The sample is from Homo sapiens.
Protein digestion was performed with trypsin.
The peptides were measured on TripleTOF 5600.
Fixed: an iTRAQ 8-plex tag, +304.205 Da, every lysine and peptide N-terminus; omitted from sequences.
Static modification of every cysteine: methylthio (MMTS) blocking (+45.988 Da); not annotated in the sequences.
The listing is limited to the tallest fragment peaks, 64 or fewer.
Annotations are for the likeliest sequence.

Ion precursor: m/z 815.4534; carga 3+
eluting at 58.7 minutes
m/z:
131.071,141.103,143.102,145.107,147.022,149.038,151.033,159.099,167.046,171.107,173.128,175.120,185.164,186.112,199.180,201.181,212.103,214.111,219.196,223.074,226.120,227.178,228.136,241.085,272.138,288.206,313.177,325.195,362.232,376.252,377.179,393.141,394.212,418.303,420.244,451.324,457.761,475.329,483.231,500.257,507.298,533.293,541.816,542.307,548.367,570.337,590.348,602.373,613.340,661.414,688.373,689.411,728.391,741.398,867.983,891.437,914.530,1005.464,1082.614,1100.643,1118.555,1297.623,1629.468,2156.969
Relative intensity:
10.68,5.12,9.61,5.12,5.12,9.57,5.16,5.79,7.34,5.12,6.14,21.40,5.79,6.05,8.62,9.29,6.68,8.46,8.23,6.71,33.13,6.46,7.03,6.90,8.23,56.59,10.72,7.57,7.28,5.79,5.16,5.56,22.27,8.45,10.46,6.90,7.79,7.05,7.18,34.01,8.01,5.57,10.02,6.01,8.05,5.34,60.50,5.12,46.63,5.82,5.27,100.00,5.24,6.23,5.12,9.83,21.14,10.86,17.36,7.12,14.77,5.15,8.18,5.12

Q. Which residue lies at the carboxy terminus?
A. R, that is, arginine.

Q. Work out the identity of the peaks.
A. 175.120 -> y1 +R; 500.257 -> y4 +PNN; 613.340 -> y5 +L; 891.437 -> y7 +YD; 1005.464 -> y8 +N; 1118.555 -> y9 +I; 362.232 -> b1 +G; 590.348 -> b3 +LD; 689.411 -> b4 +V; 914.530 -> b6 +PQ; 1100.643 -> b8 +VS; 272.138 -> y2-17; 483.231 -> y4-17; 1082.614 -> b8-18; 661.414 -> a4; 212.103 -> PN internal; 226.120 -> PQ internal; 393.141 -> NYD internal

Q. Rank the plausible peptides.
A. GLDVPQVSLIINYDLPNNR
Assignment confidence: high, 99%

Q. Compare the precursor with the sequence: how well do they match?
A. Since the calculated m/z is 815.4532, the error works out to +0.2 ppm.